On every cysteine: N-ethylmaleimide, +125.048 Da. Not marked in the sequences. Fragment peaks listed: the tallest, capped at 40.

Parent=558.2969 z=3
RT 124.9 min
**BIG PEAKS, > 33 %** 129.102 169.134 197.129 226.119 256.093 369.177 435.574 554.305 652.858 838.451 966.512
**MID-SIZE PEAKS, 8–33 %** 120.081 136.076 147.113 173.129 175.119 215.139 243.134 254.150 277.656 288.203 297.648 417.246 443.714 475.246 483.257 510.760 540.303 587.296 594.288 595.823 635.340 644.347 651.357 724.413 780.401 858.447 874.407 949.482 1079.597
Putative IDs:
1. KSNYTLNLRWYSK (probable, 90%)
Cleavages seen: 3 of 12
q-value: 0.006
Neutral mass: 1671.869 Da
Marked peaks: 129.102 is y1-H2O; 136.076 is imm(Y); 147.113 is y1; 297.648 is b5 2+; 475.246 is y7-NH3 2+; 540.303 is y8 2+; 594.288 is b5; 949.482 is y7-NH3; 966.512 is y7; 1079.597 is y8

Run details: Organism(s): Drosophila melanogaster. Protein digestion was performed with trypsin. Fragment spectra were generated by HCD and measured on Q Exactive Plus.